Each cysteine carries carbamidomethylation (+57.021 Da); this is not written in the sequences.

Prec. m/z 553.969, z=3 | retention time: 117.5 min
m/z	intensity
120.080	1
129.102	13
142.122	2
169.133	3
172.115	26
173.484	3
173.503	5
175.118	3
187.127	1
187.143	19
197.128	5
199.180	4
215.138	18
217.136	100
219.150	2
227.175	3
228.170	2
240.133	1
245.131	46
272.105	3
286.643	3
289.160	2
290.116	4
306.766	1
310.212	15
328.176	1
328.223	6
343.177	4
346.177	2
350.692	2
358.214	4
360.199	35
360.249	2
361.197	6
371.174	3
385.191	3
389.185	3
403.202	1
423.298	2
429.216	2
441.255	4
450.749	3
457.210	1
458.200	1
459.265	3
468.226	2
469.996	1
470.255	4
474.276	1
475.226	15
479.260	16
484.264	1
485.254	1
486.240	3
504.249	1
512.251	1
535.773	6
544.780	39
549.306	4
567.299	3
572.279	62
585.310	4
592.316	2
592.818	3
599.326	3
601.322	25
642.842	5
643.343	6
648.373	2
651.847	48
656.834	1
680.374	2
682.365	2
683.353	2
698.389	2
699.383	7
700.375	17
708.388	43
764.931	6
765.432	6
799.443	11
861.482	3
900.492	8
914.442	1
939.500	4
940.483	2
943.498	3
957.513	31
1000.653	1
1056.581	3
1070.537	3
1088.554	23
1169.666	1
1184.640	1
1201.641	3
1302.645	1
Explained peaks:
175.12: y1 +R
289.16: y2 +N
360.20: y3 +A
475.23: y4 +N[Deamidated]
572.28: y5 +P
286.64: y5^2+
700.38: y6 +K
350.69: y6^2+
799.44: y7 +V
900.49: y8 +T
450.75: y8^2+
957.51: y9 +G
479.26: y9^2+
1088.55: y10 +M
544.78: y10^2+
1201.64: y11 +I
601.32: y11^2+
651.85: y12^2+ +T
708.39: y13^2+ +I
764.93: y14^2+ +L
245.13: b2 +ML
358.21: b3 +I
459.27: b4 +T
458.20: y4-NH3
683.35: y6-NH3
939.50: y9-H2O
940.48: y9-NH3
470.26: y9-H2O^2+
1070.54: y10-H2O
535.77: y10-H2O^2+
592.32: y11-H2O^2+
642.84: y12-H2O^2+
699.38: y13-H2O^2+
441.26: b4-H2O
217.14: a2
187.14: internal IT-CO
197.13: internal IT-H2O
199.18: internal LI-CO
215.14: internal IT
227.18: internal LI
228.17: internal VK
272.11: internal MGT-H2O
290.12: internal MGT
310.21: internal LIT-H2O
328.22: internal LIT
346.18: internal TIM
389.19: internal MGTV
403.20: internal TIMG
643.34: y12-H2O^2+ 13C
765.43: y14^2+ 13C
Candidate peptides:
1. MLITIMGTVKPN[Deamidated]ANR (confident)
Elemental formula: C71H126N20O21S2; Share of listed intensity explained: 84%; Bonds covered: 14 of 14; Protein's organism: Mus musculus; Precursor neutral mass: 1658.885 Da; Residues whose order the peaks leave open: none

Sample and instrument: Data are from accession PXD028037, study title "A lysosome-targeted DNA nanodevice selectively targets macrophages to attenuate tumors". organism=Mus musculus. Digestion of the proteins employed trypsin. Instrument: Orbitrap Fusion Lumos, HCD.